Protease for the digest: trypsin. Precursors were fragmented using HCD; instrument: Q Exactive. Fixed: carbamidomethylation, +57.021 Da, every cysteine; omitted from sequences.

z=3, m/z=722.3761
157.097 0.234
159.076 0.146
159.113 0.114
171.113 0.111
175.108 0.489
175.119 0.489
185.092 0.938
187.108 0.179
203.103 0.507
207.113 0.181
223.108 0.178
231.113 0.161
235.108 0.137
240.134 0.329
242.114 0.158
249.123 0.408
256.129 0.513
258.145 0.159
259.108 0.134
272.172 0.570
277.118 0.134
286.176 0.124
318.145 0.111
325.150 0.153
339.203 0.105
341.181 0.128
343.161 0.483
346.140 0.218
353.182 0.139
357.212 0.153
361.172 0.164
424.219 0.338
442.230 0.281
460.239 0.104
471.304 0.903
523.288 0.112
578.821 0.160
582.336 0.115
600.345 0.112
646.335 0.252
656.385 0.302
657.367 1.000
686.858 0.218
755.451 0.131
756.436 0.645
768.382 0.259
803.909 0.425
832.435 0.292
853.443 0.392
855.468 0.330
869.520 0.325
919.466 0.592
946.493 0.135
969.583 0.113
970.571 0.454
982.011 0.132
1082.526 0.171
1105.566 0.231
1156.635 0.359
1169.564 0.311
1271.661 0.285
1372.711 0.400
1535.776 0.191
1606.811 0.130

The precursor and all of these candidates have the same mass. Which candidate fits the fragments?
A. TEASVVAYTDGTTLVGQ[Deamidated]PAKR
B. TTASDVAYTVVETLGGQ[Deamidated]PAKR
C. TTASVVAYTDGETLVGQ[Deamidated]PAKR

Answer: C
Match counts for b and y ions: 7 for A, 10 for B and 21 for C.

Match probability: 99%
Assignments:
- 657.37: y6
- 185.09: b2-H2O
- 471.30: y4
- 756.44: y7
- 256.13: b3-H2O
- 203.10: b2
- 175.11: a2
- 175.12: y1
- 343.16: b4-H2O
- 970.57: y9
- 803.91: y15²⁺
- 1372.71: y13
- 853.44: y16²⁺
- 1156.64: y11
- 240.13: int. ASV-H2O
- 869.52: y8
- 1271.66: y12
- 442.23: b5-H2O
- 157.10: int. VG
- 686.86: y13²⁺
- 1535.78: y14
- 207.11: int. AY-CO
- 187.11: int. SV
- 361.17: b4
- 578.82: y11²⁺
- 258.15: int. ASV
- 357.21: int. ASVV
- 159.08: int. AS
- 235.11: int. AY
- 946.49: y18²⁺
- 982.01: y19²⁺
- 1606.81: y15
- 286.18: int. SVV
- 159.11: int. SV-CO
- 600.35: y5
- 171.11: int. VA
- 460.24: b5